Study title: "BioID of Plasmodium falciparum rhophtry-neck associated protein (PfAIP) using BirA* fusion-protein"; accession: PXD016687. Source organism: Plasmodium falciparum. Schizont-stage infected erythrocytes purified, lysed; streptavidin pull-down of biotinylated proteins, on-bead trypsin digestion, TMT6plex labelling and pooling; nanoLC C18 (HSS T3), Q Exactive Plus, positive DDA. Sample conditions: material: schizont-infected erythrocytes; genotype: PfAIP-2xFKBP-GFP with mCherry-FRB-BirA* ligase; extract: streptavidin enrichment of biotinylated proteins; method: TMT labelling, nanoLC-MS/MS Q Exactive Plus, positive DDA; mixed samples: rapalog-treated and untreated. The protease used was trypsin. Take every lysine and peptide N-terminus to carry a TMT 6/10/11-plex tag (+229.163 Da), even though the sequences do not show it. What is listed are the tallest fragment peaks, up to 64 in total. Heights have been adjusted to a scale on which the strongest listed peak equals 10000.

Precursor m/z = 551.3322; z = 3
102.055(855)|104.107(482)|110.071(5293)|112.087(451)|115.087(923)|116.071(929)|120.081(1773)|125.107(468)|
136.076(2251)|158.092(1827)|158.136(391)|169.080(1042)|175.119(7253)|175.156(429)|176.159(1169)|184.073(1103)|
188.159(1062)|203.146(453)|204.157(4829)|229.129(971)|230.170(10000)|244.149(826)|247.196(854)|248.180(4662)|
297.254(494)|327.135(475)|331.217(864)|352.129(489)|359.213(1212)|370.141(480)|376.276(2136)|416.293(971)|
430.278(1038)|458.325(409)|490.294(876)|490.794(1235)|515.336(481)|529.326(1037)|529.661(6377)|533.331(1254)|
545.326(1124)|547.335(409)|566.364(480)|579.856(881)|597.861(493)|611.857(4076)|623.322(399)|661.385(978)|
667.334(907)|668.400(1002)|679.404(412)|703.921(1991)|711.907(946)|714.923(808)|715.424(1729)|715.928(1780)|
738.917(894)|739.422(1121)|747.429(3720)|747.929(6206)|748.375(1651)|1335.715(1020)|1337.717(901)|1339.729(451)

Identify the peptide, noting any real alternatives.
TYEKLQ[Deamidated]LAAR
Conf.: confident, 99%

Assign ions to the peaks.
102.055 -> imm. E; 112.087 -> imm. R-NH3; 136.076 -> imm. Y; 158.092 -> y1-NH3; 175.119 -> y1; 229.129 -> y2-NH3; 230.170 -> whole tag; 331.217 -> b1; 430.278 -> y4; 490.794 -> b4 2+; 515.336 -> y7 2+; 545.326 -> prec-H2O 3+; 547.335 -> b5 2+; 579.856 -> y8 2+; 611.857 -> b6 2+; 623.322 -> b3; 661.385 -> y9 2+; 668.400 -> b7 2+; 703.921 -> b8 2+